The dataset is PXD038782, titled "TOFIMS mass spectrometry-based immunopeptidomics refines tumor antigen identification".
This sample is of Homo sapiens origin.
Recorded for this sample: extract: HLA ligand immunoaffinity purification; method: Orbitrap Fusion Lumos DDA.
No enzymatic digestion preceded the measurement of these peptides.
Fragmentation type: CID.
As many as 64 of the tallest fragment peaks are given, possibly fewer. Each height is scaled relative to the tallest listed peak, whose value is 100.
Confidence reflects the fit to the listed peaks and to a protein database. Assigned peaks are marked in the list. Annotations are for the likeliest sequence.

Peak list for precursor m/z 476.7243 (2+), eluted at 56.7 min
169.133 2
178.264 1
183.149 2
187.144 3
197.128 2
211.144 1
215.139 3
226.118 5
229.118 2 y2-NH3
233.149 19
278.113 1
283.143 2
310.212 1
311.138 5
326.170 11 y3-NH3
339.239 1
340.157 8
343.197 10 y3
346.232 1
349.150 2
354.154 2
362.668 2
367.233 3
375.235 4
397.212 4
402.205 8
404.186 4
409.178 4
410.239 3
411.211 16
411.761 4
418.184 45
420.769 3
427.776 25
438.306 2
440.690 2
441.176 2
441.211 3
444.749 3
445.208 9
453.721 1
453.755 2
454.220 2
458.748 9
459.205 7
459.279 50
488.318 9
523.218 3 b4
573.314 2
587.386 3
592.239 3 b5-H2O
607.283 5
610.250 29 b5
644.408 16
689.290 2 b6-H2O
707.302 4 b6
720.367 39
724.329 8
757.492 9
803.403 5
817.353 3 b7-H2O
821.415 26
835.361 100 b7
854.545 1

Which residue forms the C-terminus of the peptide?
That is valine (V).

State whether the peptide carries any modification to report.
Nope.

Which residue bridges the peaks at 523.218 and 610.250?
Observed difference: 87.032. Matching residue: serine (S). Residue mass: 87.032.

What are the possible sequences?
* YPFDSPQV (prob. 98%)